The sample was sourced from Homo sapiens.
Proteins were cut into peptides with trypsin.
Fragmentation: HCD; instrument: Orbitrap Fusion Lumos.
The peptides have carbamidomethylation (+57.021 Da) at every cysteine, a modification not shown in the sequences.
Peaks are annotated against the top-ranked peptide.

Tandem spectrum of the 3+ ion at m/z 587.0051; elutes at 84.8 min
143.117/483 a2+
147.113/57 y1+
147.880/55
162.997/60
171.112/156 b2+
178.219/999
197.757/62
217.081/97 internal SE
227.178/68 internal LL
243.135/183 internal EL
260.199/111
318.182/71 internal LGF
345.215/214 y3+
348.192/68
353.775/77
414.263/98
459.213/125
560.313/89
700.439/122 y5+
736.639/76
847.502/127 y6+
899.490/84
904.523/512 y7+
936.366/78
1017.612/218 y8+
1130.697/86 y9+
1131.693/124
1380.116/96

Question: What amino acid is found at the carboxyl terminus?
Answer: That is lysine (K).

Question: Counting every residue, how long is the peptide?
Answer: It contains 15 residues.

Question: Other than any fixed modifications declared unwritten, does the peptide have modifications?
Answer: Yes, the following: a diglycine remnant of ubiquitin on K12.

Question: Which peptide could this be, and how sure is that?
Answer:
1. AVSELELLGFIK[GG]PTK | 0.99

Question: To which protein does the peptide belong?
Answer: Origin recognition complex subunit 3 (ORC3, Q9UBD5), residues 683 to 697.

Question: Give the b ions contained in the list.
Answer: b2.